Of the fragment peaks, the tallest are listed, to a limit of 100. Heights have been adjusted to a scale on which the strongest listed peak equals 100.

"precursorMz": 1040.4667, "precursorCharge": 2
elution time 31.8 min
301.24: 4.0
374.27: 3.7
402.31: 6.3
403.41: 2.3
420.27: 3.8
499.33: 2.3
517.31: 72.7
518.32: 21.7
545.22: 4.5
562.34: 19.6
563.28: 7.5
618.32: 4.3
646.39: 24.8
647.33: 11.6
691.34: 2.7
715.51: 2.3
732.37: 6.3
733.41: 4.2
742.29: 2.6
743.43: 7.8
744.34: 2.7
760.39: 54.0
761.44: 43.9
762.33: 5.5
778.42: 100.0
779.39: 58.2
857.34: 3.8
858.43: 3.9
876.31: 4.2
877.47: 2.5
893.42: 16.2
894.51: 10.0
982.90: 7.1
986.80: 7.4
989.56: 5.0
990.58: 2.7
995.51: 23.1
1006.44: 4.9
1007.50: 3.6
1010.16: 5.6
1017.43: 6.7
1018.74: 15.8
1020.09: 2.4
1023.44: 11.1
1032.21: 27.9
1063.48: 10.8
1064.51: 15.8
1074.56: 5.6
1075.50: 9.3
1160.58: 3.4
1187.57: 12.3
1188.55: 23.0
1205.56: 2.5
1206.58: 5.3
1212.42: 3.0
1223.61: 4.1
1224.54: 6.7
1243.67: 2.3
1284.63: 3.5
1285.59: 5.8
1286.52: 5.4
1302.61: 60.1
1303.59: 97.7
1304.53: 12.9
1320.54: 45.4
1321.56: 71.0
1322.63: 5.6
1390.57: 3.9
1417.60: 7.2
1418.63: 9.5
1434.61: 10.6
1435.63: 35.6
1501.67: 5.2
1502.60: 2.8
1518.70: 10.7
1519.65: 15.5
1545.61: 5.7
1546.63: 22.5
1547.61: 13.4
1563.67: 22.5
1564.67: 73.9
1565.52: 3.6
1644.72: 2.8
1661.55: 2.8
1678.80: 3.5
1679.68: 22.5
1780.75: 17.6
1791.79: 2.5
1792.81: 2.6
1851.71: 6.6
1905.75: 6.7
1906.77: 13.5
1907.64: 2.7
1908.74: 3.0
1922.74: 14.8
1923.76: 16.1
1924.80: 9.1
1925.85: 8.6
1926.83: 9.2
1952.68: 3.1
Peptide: [+229.1629]-ATDENPC[+57.0215]GIDSEC[+57.0215]INR (prob. 99%)
Formula: C79[13C]4H135N24[15N]O33S2
Mass error: -0.6 ppm
Share of listed intensity explained: 59%
Cleavages seen: 13 of 15
Source protein: Histone-lysine N-methyltransferase, H3 lysine-36 specific (NSD1, Q96L73)
Location: 1899-1914
Organism: Homo sapiens
Neutral mass: 2078.919 Da
Order not shown by the fragments: T2-D3, C13-I14
Ions assigned: {"778.42": "y6", "1303.59": "y11-NH3", "517.31": "b3", "1302.61": "b10", "779.39": "y6 iso1", "760.39": "b5", "1320.54": "y11", "646.39": "b4", "1563.67": "y13", "1546.63": "y13-NH3", "518.32": "b3 iso1", "562.34": "y4", "893.42": "y7", "1547.61": "y13-NH3 iso1", "1304.53": "y11-NH3 iso1", "1187.57": "b9", "647.33": "b4 iso1", "1063.48": "y9", "1518.70": "b12", "1434.61": "y12", "894.51": "y7 iso1", "743.43": "b5-NH3", "563.28": "y4 iso1", "1417.60": "y12-NH3", "1017.43": "b7", "1905.75": "b15", "732.37": "a5", "1285.59": "b10-NH3", "1545.61": "y13-H2O", "1074.56": "b8", "1286.52": "b10-NH3 iso1", "1206.58": "y10-NH3", "1501.67": "b12-NH3", "1006.44": "y8", "545.22": "y4-NH3", "618.32": "a4", "876.31": "y7-NH3", "1223.61": "y10", "301.24": "b1", "857.34": "b6", "374.27": "a2", "1007.50": "y8 iso1", "1284.63": "b10-H2O", "1502.60": "b12-NH3 iso1", "691.34": "y5", "744.34": "b5-NH3 iso1", "742.29": "b5-H2O", "1792.81": "b14 iso1", "1791.79": "b14", "1205.56": "y10-H2O", "877.47": "y7-NH3 iso1", "499.33": "b3-H2O"}

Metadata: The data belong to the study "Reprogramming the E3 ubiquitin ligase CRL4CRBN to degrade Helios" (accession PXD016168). organism=Homo sapiens. The proteins were cleaved with trypsin. Fragmentation by CID; spectra measured on Orbitrap Fusion Lumos. The fragment scans are low resolution (about ±0.5 m/z).